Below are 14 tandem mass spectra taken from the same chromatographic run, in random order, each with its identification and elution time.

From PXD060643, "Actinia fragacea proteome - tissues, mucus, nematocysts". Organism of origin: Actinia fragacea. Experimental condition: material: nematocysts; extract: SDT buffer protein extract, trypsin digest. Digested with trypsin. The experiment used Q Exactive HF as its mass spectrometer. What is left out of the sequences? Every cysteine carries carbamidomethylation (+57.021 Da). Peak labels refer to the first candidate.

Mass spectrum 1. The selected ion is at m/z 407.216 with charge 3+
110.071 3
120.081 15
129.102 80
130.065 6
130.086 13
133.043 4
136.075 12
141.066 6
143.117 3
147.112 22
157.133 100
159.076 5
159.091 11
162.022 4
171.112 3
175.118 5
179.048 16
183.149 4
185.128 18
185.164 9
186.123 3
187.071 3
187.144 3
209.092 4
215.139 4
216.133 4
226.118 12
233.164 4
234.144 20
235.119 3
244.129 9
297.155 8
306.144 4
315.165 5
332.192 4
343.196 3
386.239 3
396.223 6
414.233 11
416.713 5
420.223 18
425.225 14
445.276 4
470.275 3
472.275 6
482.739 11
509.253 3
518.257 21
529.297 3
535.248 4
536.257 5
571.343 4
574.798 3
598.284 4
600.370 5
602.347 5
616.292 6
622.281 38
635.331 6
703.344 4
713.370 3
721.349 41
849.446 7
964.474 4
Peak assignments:
147.11,y(1) +K
234.14,y(2) +S
420.22,y(3) +W
535.25,y(4) +D
622.28,y(5) +S
721.35,y(6) +V
849.45,y(7) +K
425.23,y(7)(2+)
964.47,y(8) +D
482.74,y(8)(2+)
518.26,y(9)(2+) +A
574.80,y(10)(2+) +I
185.13,b(2) +AI
343.20,b(7)(2+)
129.10,y(1)-H2O
130.09,y(1)-NH3
216.13,y(2)-H2O
703.34,y(6)-H2O
416.71,y(7)-NH3(2+)
509.25,y(9)-H2O(2+)
157.13,a(2)
159.08,int(AD-CO)
187.07,int(AD)
244.13,int(DK)
315.17,int(ADK)
414.23,int(ADKV)
159.09,immonium W
Best candidate: AIADKVSDWSK (confidence 99%)
Elution time: 30.6 minutes

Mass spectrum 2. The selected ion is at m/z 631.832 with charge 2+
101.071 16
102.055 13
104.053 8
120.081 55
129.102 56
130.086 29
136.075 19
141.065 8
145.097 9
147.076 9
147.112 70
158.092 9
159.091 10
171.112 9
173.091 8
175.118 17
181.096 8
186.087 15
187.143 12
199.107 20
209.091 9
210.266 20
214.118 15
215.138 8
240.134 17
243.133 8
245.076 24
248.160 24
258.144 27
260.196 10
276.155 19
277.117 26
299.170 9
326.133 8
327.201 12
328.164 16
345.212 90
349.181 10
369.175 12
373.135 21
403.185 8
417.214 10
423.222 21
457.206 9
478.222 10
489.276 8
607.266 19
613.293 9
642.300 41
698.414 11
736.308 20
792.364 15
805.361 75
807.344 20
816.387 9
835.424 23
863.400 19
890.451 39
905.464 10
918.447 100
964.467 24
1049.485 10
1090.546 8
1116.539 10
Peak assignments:
147.11,y(1) +K
248.16,y(2) +T
345.21,y(3) +P
642.30,b(5)
805.36,b(6) +Y
403.19,b(6)(2+)
918.45,b(7) +I
1116.54,b(9) +PT
129.10,y(1)-H2O
130.09,y(1)-NH3
327.20,y(3)-H2O
890.45,a(7)
136.08,immonium Y
Best candidate: ICRPDYIPTK (confidence 99%)
Elution time: 26.6 minutes

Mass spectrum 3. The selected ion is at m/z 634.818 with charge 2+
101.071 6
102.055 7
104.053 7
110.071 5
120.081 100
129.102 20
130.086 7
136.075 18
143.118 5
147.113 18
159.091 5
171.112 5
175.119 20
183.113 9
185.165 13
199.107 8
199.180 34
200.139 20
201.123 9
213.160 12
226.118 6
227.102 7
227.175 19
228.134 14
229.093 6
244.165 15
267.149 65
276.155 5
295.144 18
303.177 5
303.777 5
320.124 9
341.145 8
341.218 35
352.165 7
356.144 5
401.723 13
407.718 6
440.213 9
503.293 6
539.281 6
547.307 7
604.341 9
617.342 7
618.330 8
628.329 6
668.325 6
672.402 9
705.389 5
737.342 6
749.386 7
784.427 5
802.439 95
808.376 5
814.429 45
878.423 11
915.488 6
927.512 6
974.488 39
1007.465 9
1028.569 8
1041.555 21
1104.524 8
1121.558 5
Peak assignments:
175.12,y(1) +R
303.18,y(3) +GA
503.29,y(5) +SL
604.34,y(6) +T
705.39,y(7) +T
802.44,y(8) +P
401.72,y(8)(2+)
974.49,y(10) +GD
1121.56,y(11) +F
295.14,b(2) +FF
352.17,b(3) +G
784.43,y(8)-H2O
1104.52,y(11)-NH3
267.15,a(2)
143.12,int(LG-CO)
171.11,int(LG)
183.11,int(SL-H2O)
199.11,int(PT)
201.12,int(SL)
320.12,int(FGD)
120.08,immonium F
Best candidate: FFGDPTTSLGAR (confidence 99%)
Likely interfering peptide: LINLPQDVVEK, charge 2, m/z 634.37; its peaks: y(1) 147.11, b(2) 227.18, y(2) 276.16, b(3) 341.22, y(7) 814.43, y(8) 927.51, y(9) 1041.56
Elution time: 50.7 minutes

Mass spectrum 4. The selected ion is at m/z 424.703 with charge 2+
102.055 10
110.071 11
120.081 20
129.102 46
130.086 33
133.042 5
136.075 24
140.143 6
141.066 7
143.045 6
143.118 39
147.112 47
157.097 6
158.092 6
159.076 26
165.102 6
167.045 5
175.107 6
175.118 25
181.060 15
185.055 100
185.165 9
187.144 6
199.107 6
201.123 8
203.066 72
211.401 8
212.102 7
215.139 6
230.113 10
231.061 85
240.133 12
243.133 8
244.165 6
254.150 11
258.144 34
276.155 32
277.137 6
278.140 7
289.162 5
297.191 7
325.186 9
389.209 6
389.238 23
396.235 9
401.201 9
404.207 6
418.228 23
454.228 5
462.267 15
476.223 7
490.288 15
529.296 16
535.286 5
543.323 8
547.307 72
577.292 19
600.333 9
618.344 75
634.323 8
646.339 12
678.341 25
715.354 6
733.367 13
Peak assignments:
147.11,y(1) +K
276.16,y(2) +E
389.24,y(3) +L
490.29,y(4) +T
547.31,y(5) +G
618.34,y(6) +A
733.37,y(7) +D
231.06,b(2) +DD
129.10,y(1)-H2O
130.09,y(1)-NH3
258.14,y(2)-H2O
529.30,y(5)-H2O
600.33,y(6)-H2O
715.35,y(7)-H2O
203.07,a(2)
141.07,int(GT-H2O)
159.08,int(GT)
187.14,int(TL-CO)
212.10,int(AGT-H2O)
215.14,int(TL)
230.11,int(AGT)
243.13,int(LE)
401.20,int(GTLE)
102.06,immonium E
Best candidate: DDAGTLEK (confidence 99%)
Elution time: 12.7 minutes

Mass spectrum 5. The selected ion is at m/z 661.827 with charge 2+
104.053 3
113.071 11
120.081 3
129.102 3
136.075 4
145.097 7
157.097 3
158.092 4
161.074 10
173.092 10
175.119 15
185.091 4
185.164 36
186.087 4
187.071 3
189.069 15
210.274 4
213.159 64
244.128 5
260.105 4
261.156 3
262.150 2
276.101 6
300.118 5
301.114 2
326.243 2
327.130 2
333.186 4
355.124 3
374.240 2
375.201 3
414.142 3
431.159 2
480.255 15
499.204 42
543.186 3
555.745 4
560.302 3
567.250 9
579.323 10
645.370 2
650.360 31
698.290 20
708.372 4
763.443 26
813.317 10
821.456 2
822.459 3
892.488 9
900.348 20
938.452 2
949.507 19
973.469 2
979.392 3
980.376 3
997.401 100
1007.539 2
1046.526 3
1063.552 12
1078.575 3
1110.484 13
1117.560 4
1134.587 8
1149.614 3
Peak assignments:
175.12,y(1) +R
262.15,y(2) +S
333.19,y(3) +A
480.26,y(4) +F
579.32,y(5) +V
650.36,y(6) +A
763.44,y(7) +I
892.49,y(8) +E
949.51,y(9) +G
1063.55,y(10) +N
1134.59,y(11) +A
189.07,b(2) +GM
260.11,b(3) +A
158.09,y(1)-NH3
1046.53,y(10)-NH3
1117.56,y(11)-NH3
414.14,b(5)-NH3
543.19,b(6)-NH3
161.07,a(2)
301.11,int(NGE)
104.05,immonium M
120.08,immonium F
Best candidate: GMANGEIAVFASR (confidence 90%)
Elution time: 51.0 minutes

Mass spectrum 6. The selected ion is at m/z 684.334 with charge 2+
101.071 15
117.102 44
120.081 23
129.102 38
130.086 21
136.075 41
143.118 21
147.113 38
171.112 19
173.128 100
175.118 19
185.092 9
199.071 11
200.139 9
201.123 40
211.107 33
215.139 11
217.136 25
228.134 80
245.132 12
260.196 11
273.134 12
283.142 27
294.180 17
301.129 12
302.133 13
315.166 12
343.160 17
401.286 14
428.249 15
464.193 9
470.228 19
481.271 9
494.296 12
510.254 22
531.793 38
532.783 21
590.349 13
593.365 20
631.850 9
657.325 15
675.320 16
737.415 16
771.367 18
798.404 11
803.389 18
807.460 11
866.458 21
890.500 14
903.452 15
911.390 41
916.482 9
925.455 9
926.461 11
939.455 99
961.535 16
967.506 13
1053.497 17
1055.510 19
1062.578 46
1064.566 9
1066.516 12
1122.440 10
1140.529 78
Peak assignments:
147.11,y(1) +K
294.18,y(2) +F
510.25,y(4) +SE
657.33,y(5) +F
771.37,y(6) +N
939.46,y(8) +PA
470.23,y(8)(2+)
1053.50,y(9) +N
1140.53,y(10) +S
228.13,b(2) +VQ
315.17,b(3) +S
129.10,y(1)-H2O
130.09,y(1)-NH3
211.11,b(2)-NH3
200.14,a(2)
675.32,precursor-H2O(2+)
283.14,int(NPA)
101.07,immonium Q
120.08,immonium F
Best candidate: VQSNPANFSEFK (confidence 99%)
Elution time: 39.3 minutes

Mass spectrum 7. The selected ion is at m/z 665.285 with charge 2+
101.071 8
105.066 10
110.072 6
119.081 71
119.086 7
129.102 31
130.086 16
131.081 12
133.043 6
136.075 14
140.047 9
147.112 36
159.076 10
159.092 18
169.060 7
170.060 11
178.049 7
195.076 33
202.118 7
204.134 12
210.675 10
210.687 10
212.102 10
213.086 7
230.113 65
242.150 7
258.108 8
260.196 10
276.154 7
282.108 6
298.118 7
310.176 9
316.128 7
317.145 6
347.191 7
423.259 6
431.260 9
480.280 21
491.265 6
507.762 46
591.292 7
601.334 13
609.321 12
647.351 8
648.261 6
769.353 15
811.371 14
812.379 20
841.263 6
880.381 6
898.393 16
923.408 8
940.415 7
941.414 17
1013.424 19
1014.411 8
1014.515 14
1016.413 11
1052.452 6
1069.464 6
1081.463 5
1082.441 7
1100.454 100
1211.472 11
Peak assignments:
147.11,y(1) +K
260.20,y(2) +I
423.26,y(3) +Y
480.28,y(4) +G
609.32,y(5) +E
769.35,y(6) +C
898.39,y(7) +E
1013.42,y(8) +D
1100.45,y(9) +S
230.11,b(2) +TQ
317.15,b(3) +S
129.10,y(1)-H2O
130.09,y(1)-NH3
880.38,y(7)-H2O
1082.44,y(9)-H2O
212.10,b(2)-H2O
213.09,b(2)-NH3
202.12,a(2)
101.07,immonium Q
133.04,immonium C(cam)
136.08,immonium Y
Best candidate: TQSDECEGYIK (confidence 99%)
Likely interfering peptide: SATQEGYCGGIGK, charge 2, m/z 664.30; its peaks: b(2) 159.08, y(2) 204.13, y(5) 431.26, y(6) 591.29, y(8) 811.37, y(9) 940.42
Elution time: 20.6 minutes

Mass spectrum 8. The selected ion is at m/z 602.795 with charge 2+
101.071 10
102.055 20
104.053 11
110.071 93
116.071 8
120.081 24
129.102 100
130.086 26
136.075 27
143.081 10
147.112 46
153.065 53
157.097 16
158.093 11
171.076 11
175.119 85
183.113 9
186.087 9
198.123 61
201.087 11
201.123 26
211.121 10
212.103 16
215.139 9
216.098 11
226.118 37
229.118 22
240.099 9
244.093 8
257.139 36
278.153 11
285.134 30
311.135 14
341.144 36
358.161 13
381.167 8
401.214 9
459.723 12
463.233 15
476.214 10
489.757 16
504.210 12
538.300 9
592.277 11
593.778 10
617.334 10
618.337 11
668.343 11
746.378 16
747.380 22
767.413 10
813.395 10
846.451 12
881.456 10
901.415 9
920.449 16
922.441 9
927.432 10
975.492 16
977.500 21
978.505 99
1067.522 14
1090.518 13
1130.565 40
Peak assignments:
147.11,y(1) +K
278.15,y(2) +M
463.23,y(4) +AN
592.28,y(5) +E
920.45,y(8) +NTI
1067.52,y(9) +F
285.13,b(2) +HF
813.40,b(7)
927.43,b(8) +N
129.10,y(1)-H2O
130.09,y(1)-NH3
381.17,b(3)-H2O
257.14,a(2)
102.06,immonium E
104.05,immonium M
110.07,immonium H
120.08,immonium F
Best candidate: HFNTIEANMK (confidence 99%)
Elution time: 23.6 minutes

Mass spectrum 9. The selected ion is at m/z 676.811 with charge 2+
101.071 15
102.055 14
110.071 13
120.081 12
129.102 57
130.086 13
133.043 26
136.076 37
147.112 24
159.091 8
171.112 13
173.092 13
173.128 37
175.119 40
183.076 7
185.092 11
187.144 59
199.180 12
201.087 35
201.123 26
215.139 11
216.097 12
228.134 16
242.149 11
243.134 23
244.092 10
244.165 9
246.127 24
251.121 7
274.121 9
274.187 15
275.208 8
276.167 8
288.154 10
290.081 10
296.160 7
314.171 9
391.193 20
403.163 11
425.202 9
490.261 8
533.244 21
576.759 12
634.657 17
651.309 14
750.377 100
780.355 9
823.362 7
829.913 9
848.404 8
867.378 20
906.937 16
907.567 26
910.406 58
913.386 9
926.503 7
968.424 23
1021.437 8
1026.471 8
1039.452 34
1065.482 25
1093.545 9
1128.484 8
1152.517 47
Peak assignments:
175.12,y(1) +R
391.19,y(3) +SE
490.26,y(4) +V
750.38,y(6) +PY
910.41,y(7) +C
1039.45,y(8) +E
201.09,b(2) +EA
314.17,b(3) +L
1021.44,y(8)-H2O
183.08,b(2)-H2O
296.16,b(3)-H2O
425.20,b(4)-H2O
102.06,a(1)
173.09,a(2)
403.16,int(LEC)
133.04,immonium C(cam)
136.08,immonium Y
Best candidate: EALECPYVSER (confidence 99%)
Elution time: 34.8 minutes

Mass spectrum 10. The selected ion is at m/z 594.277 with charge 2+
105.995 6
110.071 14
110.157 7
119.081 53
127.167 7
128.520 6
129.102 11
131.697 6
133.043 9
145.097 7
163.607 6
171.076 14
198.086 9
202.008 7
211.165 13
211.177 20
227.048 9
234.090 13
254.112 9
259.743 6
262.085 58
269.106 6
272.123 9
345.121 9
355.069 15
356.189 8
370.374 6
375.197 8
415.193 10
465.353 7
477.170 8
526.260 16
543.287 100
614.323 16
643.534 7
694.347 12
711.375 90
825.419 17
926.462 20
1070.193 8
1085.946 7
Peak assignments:
375.20,y(4)
543.29,y(6) +PA
614.32,y(7) +A
711.38,y(8) +P
356.19,y(8)(2+)
825.42,y(9) +N
926.46,y(10) +T
262.09,b(2) +TC
477.17,b(4) +TN
129.10,y(1)-H2O
526.26,y(6)-NH3
694.35,y(8)-NH3
345.12,b(3)-H2O
234.09,a(2)
133.04,immonium C(cam)
Best candidate: TCTNPAPANGGK (confidence 99%)
Elution time: 8.9 minutes

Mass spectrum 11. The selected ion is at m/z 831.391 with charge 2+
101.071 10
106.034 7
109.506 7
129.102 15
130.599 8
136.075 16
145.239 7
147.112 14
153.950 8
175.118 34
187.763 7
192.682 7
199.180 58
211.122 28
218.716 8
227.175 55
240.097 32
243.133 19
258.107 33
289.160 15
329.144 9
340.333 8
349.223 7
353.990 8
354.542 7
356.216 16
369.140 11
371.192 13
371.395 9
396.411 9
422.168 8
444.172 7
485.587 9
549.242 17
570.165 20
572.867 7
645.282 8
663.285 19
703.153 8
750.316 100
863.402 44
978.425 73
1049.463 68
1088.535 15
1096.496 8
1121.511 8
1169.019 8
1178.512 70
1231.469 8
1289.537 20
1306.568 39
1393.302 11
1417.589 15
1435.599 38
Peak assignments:
175.12,y(1) +R
289.16,y(2) +N
549.24,y(4) +ME
663.29,y(5) +N
750.32,y(6) +S
863.40,y(7) +I
978.43,y(8) +D
1049.46,y(9) +A
1178.51,y(10) +E
1306.57,y(11) +Q
1435.60,y(12) +E
227.18,b(2) +IL
356.22,b(3) +E
1289.54,y(11)-NH3
1417.59,y(12)-H2O
199.18,a(2)
240.10,int(EQ-H2O)
243.13,int(LE)
258.11,int(EQ)
329.14,int(QEA)
371.19,int(LEQ)
444.17,int(QEAD)
101.07,immonium Q
Best candidate: ILEQEADISNMENR (confidence 99%)
Elution time: 43.4 minutes

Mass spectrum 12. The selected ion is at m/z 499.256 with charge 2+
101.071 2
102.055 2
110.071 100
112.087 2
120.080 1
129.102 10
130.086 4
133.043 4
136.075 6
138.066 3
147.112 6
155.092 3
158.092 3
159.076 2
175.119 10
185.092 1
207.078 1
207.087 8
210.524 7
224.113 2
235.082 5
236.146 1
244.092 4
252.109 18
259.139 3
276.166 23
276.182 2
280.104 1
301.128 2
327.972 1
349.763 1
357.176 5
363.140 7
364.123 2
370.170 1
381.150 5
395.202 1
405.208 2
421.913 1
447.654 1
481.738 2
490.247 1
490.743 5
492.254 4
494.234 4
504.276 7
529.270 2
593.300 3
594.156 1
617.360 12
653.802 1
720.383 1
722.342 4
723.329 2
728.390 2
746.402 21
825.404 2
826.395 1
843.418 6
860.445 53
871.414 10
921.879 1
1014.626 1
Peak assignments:
175.12,y(1) +R
276.17,y(2) +T
405.21,y(3) +E
504.28,y(4) +V
617.36,y(5) +L
746.40,y(6) +E
860.45,y(7) +N
252.11,b(2) +HN
381.15,b(3) +E
494.23,b(4) +L
593.30,b(5) +V
722.34,b(6) +E
158.09,y(1)-NH3
259.14,y(2)-NH3
728.39,y(6)-H2O
843.42,y(7)-NH3
235.08,b(2)-NH3
363.14,b(3)-H2O
364.12,b(3)-NH3
224.11,a(2)
490.25,precursor-H2O(2+)
490.74,precursor-NH3(2+)
244.09,int(NE)
357.18,int(NEL)
102.06,immonium E
110.07,immonium H
112.09,immonium R-NH3
Best candidate: HNELVETR (confidence 99%)
Elution time: 12.3 minutes

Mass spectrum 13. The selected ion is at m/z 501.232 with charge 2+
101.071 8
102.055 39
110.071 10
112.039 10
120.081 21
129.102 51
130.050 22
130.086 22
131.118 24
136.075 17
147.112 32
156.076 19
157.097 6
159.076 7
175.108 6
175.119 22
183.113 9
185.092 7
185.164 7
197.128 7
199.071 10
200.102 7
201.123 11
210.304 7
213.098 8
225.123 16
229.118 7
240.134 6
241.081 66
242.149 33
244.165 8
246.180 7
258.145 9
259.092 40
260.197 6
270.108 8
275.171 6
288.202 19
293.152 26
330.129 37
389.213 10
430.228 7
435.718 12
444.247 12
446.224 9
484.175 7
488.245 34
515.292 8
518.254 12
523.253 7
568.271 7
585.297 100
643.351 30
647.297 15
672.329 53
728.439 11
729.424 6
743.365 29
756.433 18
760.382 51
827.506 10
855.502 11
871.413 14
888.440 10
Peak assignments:
175.12,y(1) +R
488.25,y(4) +PSE
585.30,y(5) +P
293.15,y(5)(2+)
672.33,y(6) +S
743.37,y(7) +A
130.05,b(1) +(ac)-S
259.09,b(2) +E
330.13,b(3) +A
568.27,y(5)-NH3
241.08,b(2)-H2O
102.06,a(1)
157.10,int(SP-CO)
159.08,int(AS)
185.09,int(SP)
Best candidate: (ac)-SEASPPSER (confidence 99%)
Elution time: 17.7 minutes

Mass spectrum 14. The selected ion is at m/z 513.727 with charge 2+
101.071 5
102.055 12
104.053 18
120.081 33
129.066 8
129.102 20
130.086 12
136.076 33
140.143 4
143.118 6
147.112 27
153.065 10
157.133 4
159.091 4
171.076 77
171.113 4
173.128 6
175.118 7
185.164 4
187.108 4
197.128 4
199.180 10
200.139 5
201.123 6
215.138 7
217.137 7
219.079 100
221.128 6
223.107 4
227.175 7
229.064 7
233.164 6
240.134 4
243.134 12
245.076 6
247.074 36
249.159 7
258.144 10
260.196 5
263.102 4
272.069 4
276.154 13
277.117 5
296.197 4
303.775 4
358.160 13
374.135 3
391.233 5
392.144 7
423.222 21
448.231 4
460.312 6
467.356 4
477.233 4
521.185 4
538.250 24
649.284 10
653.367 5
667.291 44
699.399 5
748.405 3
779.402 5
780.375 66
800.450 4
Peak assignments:
147.11,y(1) +K
276.15,y(2) +E
423.22,y(3) +F
538.25,y(4) +D
667.29,y(5) +E
780.38,y(6) +L
247.07,b(2) +DM
129.10,y(1)-H2O
130.09,y(1)-NH3
258.14,y(2)-H2O
649.28,y(5)-H2O
229.06,b(2)-H2O
219.08,a(2)
215.14,int(LE-CO)
243.13,int(LE)
245.08,int(ED)
263.10,int(DF)
277.12,int(FE)
358.16,int(LED)
374.14,int(EDF-H2O)
392.14,int(EDF)
521.19,int(EDFE)
102.06,immonium E
104.05,immonium M
120.08,immonium F
Best candidate: DMLEDFEK (confidence 99%)
Elution time: 53.0 minutes